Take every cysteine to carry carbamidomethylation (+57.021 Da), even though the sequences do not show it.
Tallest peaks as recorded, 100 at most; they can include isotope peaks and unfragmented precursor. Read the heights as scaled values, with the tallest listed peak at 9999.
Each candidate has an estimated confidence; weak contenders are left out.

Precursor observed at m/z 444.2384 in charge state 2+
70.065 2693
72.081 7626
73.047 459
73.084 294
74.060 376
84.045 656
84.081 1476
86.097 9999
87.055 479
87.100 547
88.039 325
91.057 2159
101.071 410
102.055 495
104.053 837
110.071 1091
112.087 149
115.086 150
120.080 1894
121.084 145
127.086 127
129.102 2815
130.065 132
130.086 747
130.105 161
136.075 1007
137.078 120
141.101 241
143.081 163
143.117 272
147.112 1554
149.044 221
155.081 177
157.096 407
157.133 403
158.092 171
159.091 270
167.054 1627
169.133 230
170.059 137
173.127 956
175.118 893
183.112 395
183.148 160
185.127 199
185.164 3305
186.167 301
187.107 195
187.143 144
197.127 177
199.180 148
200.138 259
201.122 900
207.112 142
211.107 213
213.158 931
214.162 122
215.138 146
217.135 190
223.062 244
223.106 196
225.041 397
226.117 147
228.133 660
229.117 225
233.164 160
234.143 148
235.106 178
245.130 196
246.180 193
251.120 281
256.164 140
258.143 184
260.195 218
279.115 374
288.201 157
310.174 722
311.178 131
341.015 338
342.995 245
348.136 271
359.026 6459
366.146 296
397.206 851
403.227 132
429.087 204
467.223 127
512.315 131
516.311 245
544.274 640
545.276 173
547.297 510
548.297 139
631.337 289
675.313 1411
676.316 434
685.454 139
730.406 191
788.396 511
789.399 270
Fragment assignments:
72.081,Imm-V
73.084,Imm-V 13C
84.081,Imm-K-NH3
86.097,Imm-L/I
87.100,Imm-L/I 13C
104.053,Imm-M
120.080,Imm-F
121.084,Imm-F 13C
129.102,y1-H2O
130.086,y1-NH3
130.105,y1-H2O 13C
136.075,Imm-Y
137.078,Imm-Y 13C
147.112,y1
185.164,a2
186.167,a2 13C
207.112,int(FS-CO)
213.158,b2
214.162,b2 13C
217.135,int(LM-CO)
235.106,int(FS)
245.130,int(LM)
251.120,int(MF-CO)
279.115,int(MF)
310.174,y2
311.178,y2 13C
348.136,int(MFS-H2O)
366.146,int(MFS)
397.206,y3
544.274,y4
545.276,y4 13C
675.313,y5
676.316,y5 13C
788.396,y6
789.399,y6 13C
Assignment: VLMFSYK
Confidence: 0.99
Also possible: none found
Theoretical neutral mass: 886.4623 Da
Mass error: -0.0 ppm
Explained intensity: 57%
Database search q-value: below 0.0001
Organism: Sparus aurata
Neutral mass: 886.462 Da

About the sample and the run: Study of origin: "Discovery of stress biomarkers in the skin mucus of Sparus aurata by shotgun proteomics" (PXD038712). Sample: Sparus aurata. Conditions of this sample: material: skin mucus; treatment: hypoxia. The peptides come from proteins digested with trypsin. Instrument used: Q Exactive.